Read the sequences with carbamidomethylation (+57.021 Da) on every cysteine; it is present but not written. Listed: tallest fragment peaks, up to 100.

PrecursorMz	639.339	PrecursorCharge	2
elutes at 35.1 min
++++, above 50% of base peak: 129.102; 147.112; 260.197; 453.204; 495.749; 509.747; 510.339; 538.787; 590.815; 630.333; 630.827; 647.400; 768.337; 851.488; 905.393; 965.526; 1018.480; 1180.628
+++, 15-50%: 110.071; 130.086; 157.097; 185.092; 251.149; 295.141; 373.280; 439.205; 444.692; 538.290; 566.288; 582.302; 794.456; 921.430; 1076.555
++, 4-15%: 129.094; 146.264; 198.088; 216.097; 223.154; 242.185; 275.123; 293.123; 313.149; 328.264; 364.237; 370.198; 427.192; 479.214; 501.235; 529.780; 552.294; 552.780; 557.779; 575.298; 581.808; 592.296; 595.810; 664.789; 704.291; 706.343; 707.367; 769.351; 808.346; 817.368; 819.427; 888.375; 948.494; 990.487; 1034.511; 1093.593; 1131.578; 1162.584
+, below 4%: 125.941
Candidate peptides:
  PSQNGFHHILK (firm, 99%)
Mods: none
Matched intensity: 84%
Bonds covered: 10 of 10
Source protein: Natural killer cell receptor 2B4 (CD244, Q9BZW8)
Residues: 58-68
Organism: Homo sapiens
Ions assigned:
- 110.071: H immonium
- 129.102: y1-H2O
- 130.086: y1-NH3
- 147.112: y1
- 157.097: a2
- 185.092: b2
- 198.088: SQ-H2O internal
- 216.097: SQ internal
- 223.154: HI-CO internal
- 242.185: y2-H2O
- 251.149: HI internal
- 260.197: y2
- 275.123: HH internal
- 295.141: b3-H2O
- 313.149: b3
- 364.237: HIL internal
- 373.280: y3
- 427.192: b4
- 444.692: b8-NH3 2+
- 453.204: b8 2+
- 479.214: GFHH internal
- 501.235: b9-NH3 2+
- 509.747: b9 2+
- 510.339: y4
- 538.787: y9-NH3 2+
- 557.779: b10-NH3 2+
- 566.288: b10 2+
- 581.808: y10-H2O 2+
- 582.302: y10-NH3 2+
- 590.815: y10 2+
- 630.333: prec-H2O 2+
- 630.827: prec-NH3 2+
- 647.400: y5
- 768.337: b7
- 794.456: y6
- 851.488: y7
- 888.375: b8-NH3
- 905.393: b8
- 948.494: y8-NH3
- 965.526: y8
- 990.487: a9
- 1018.480: b9
- 1076.555: y9-NH3
- 1093.593: y9
- 1131.578: b10
- 1180.628: y10

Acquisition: The origin of the sample is Homo sapiens. Fragmentation method: HCD.